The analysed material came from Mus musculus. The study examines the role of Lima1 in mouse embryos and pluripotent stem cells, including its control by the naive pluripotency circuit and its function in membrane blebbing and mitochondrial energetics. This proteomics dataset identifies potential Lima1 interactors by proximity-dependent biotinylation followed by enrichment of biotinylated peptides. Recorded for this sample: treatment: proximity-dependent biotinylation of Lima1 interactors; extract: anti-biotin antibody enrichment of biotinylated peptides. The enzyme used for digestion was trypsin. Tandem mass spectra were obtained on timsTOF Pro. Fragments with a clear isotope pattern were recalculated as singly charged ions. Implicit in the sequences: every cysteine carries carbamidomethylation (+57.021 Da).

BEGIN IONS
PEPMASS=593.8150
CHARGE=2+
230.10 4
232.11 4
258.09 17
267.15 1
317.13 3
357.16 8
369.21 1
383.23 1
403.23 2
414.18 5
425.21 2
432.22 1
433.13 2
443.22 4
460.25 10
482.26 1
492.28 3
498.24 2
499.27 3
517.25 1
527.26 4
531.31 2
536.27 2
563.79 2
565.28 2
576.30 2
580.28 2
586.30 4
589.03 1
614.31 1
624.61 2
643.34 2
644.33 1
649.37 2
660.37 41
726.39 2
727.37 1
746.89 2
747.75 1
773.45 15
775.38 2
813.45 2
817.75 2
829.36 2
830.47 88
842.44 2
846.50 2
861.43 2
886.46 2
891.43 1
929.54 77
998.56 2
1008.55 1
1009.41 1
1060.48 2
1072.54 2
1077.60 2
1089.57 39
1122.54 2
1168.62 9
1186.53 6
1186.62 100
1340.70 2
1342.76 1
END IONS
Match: PCVGLSIGVER
Estimated probability: 99%
Modified residues: only the fixed ones | Chemical formula: C50H87N15O16S | Theoretical neutral mass: 1185.6176 Da | Precursor mass error: -1.8 ppm | Share of listed intensity explained: 82% | Bond coverage: 7 of 10 | Neutral mass: 1185.615 Da | Cleavage: one end was not made by the enzyme | Stretches of unproven order: S6-I7, V9-R11
Ions assigned: 1186.62 is precursor+, 830.47 is y(8)+, 929.54 is y(9)+, 660.37 is y(6)+, 1089.57 is y(10)+, 258.09 is b(2)+, 773.45 is y(7)+, 460.25 is y(4)+, 357.16 is b(3)+, 414.18 is b(4)+, 443.22 is y(4)-NH3+, 527.26 is b(5)+, 230.10 is a(2)+, 317.13 is internal CVG, 499.27 is a(5)+, 1072.54 is y(10)-NH3+, 643.34 is y(6)-NH3+, 403.23 is y(3)+, 813.45 is y(8)-NH3+, 727.37 is b(7)+